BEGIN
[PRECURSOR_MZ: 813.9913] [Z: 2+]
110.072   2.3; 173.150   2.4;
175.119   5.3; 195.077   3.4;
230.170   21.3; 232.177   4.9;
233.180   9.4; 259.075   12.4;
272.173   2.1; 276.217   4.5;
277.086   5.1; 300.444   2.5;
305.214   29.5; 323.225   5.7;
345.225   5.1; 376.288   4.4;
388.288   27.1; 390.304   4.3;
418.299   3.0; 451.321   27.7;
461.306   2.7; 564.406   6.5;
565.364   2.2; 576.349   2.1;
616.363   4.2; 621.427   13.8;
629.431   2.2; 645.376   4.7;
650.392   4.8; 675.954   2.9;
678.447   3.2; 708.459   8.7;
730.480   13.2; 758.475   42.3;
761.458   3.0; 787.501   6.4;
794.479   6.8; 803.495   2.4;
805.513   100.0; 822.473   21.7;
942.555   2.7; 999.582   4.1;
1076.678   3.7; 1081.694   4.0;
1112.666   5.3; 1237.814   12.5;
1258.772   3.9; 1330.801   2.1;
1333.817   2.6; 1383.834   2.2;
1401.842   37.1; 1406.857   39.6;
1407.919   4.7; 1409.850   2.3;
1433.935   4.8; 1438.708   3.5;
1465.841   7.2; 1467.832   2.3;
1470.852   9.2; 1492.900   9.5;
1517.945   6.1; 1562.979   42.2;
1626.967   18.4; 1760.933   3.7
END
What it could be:
#1 [Acetyl]-SM[Oxidation]LK[TMTpro]PSGLK[TMTpro]: 0.99
Modifications: acetylation on the N-terminus, oxidation on M2, a TMTpro tag on K4 and a TMTpro tag on K9; Theoretical neutral mass: 1625.9672 Da; Error: +0.5 ppm; Bond coverage: 7 of 8; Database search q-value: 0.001; From protein: CAP-Gly domain-containing linker protein 1 (CLIP1, P30622); Protein positions: 2-10; Neutral mass: 1625.968 Da
What each peak is: 259.075 = b2-18, 277.086 = b2, 305.214 = whole tag, 451.321 = y1, 564.406 = y2, 621.427 = y3, 675.954 = y7(2+), 708.459 = y4, 730.480 = internal-LK[TMTpro]PS, 758.475 = b4-64, 787.501 = y5-18, 794.479 = a4, 805.513 = y5, 822.473 = b4, 942.555 = b6-64, 999.582 = b7-64, 1112.666 = b8-64, 1237.814 = y6, 1433.935 = y8-64

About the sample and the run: The sample was sourced from Homo sapiens. The proteins had been digested by trypsin. Instrument | Q Exactive HF-X. Where isotope peaks gave a fragment's charge, it was converted to its singly charged m/z.